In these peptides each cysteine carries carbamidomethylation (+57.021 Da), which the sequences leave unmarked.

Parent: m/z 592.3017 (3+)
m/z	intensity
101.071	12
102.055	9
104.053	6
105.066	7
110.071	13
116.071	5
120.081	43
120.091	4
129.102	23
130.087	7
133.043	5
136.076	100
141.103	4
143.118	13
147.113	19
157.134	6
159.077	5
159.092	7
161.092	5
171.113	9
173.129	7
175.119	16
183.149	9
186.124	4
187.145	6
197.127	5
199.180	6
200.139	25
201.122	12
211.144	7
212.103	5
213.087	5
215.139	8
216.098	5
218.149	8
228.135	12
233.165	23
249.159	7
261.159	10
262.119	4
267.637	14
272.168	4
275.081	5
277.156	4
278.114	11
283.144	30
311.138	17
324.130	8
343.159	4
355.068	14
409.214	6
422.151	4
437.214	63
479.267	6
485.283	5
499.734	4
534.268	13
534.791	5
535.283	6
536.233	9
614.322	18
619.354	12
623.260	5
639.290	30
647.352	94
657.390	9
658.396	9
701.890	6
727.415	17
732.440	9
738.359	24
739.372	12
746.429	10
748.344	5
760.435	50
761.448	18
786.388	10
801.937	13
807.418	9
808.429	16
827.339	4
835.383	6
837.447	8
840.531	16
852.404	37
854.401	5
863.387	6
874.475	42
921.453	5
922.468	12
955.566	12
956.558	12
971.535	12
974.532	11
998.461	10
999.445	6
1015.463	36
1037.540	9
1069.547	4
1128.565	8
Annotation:
mz,ion
147.113,y1+ +K
218.149,y2+ +A
639.290,y5+ +CNF
738.359,y6+ +V
852.404,y7+ +N
1015.463,y8+ +Y
324.130,b3+ +HGE
437.214,b4+ +L
534.268,b5+ +P
267.637,b5++
647.352,b6+ +I
760.435,b7+ +I
1037.540,b9+ +YN
129.102,y1-H2O+
130.087,y1-NH3+
200.139,y2-H2O+
201.122,y2-NH3+
835.383,y7-NH3+
619.354,a6+
732.440,a7+
183.149,internal-LP-CO
211.144,internal-LP
249.159,internal-IY-CO
262.119,internal-NF
275.081,internal-CN
277.156,internal-IY
278.114,internal-YN
422.151,internal-CNF
102.055,imm E
110.071,imm H
120.081,imm F
133.043,imm C(cam)
136.076,imm Y
Possible peptides: {"HGELPIIYNVCNFAK": "99%"}
Modified residues: only the fixed ones
Chemical formula: C81H123N21O22S
Calculated monoisotopic mass: 1773.8872 Da
Precursor mass error: -2.2 ppm
Explained intensity: 53%
Cleavages seen: 10 of 14
Neutral mass: 1773.883 Da

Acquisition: Digest: trypsin. Peptides were fragmented with HCD and the spectra were recorded on Orbitrap Exploris 480.